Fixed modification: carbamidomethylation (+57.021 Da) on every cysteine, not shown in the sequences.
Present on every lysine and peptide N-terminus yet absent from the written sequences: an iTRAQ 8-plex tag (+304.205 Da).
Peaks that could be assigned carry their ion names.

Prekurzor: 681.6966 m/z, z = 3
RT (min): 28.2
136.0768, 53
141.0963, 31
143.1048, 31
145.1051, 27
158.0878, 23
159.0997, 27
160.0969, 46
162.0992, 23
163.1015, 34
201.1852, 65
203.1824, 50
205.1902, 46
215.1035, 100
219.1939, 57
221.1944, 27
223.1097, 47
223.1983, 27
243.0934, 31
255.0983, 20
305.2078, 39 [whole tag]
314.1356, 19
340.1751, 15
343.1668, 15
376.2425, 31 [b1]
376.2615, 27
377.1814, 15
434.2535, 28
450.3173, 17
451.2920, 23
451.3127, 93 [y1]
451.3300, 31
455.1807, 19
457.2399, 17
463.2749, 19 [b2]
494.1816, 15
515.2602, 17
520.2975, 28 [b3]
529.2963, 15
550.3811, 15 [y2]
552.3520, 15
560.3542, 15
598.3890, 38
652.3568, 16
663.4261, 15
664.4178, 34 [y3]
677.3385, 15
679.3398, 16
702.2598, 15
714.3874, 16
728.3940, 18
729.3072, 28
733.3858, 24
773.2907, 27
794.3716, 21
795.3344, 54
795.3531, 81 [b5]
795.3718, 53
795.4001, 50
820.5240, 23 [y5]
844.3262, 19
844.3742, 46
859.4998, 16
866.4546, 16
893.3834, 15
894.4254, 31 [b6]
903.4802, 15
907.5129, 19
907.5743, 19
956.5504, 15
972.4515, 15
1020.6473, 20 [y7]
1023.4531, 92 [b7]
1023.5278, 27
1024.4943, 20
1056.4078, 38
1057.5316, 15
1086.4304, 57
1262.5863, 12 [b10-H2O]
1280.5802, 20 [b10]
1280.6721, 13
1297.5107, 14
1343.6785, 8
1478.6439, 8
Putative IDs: {"ASGCDVELSGVNVK": "99%"}
Elemental formula: C72[13C]14H147N23[15N]2O29S; Calculated monoisotopic mass: 2042.0928 Da; Error: -12.1 ppm; Explained intensity: 22%; Bond coverage: 11 of 13; Neutral mass: 2042.068 Da; Order taken from the database: C4-D5, L8-S9

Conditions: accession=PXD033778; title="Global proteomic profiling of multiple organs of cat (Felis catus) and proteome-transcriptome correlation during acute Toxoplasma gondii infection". Origin (species): Felis catus. Conditions of this sample: time: 7 days post-infection. The peptides come from proteins digested with trypsin. Instrument = TripleTOF 5600.